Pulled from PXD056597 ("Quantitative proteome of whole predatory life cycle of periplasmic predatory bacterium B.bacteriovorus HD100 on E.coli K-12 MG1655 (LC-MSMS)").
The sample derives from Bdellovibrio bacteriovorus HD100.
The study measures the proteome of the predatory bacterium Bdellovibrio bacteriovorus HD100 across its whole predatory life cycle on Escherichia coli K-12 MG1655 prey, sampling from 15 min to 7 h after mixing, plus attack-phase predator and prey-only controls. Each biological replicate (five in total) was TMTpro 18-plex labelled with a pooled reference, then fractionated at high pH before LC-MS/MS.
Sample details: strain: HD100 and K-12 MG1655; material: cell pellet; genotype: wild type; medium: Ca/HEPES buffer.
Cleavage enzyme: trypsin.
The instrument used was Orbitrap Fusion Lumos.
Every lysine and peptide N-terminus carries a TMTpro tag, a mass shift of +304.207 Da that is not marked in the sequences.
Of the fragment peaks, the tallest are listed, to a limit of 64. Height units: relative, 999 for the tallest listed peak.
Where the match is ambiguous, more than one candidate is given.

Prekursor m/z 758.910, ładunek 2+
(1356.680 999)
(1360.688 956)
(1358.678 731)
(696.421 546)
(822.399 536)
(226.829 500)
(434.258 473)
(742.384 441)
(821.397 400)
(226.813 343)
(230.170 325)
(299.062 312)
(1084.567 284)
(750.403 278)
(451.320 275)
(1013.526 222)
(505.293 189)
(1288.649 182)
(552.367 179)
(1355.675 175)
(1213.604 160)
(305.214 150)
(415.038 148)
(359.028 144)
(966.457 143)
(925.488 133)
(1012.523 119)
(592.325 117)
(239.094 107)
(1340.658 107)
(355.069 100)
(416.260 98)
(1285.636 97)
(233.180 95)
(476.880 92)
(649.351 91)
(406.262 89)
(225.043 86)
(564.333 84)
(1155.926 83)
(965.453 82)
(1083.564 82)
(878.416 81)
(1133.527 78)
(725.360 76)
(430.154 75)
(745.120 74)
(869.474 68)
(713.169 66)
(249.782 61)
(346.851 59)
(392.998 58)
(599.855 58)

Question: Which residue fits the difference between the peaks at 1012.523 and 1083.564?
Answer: The two peaks differ by 71.041; this matches alanine (A), residue mass 71.037.

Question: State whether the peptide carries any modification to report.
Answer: The answer is no.

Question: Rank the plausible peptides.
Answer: EASGGDGSTK 99%

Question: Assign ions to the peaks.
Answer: 451.320 -> y1, 552.367 -> y2, 696.421 -> y4, 925.488 -> y7, 1012.523 -> y8, 1083.564 -> y9, 434.258 -> b1, 505.293 -> b2, 592.325 -> b3, 649.351 -> b4, 821.397 -> b6, 878.416 -> b7, 965.453 -> b8, 406.262 -> a1, 564.333 -> a3, 305.214 -> intact tag